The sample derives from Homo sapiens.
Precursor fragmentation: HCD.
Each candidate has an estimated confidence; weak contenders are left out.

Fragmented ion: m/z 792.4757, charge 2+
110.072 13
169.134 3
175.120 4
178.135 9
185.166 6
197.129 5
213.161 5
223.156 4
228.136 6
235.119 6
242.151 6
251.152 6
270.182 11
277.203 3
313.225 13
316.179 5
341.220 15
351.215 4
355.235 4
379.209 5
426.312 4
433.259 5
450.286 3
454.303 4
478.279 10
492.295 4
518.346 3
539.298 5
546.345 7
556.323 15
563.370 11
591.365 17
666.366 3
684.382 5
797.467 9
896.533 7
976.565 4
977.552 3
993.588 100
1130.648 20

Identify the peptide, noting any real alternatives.
IVGAIHPVIQPVGQR, probability 0.99

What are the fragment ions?
y1 175.120
y5 556.323
y6 684.382
y7 797.467
y8 896.533
y9 993.588
y10 1130.648
b2 213.161
b3 270.182
b4 341.220
b5 454.303
b6 591.365
y5-NH3 539.298
y9-NH3 976.565
a2 185.166
a4 313.225
a5 426.312
a6 563.370
internal PV-CO 169.134
internal PV 197.129
internal IH-CO 223.156
internal VGA 228.136
internal HP 235.119
internal IQ 242.151
internal IH 251.152
internal GAIH 379.209
Imm-H 110.072

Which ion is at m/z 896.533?
The identity of the m/z 896.533 peak is y8: the last 8 residues (VIQPVGQR), charge 1+.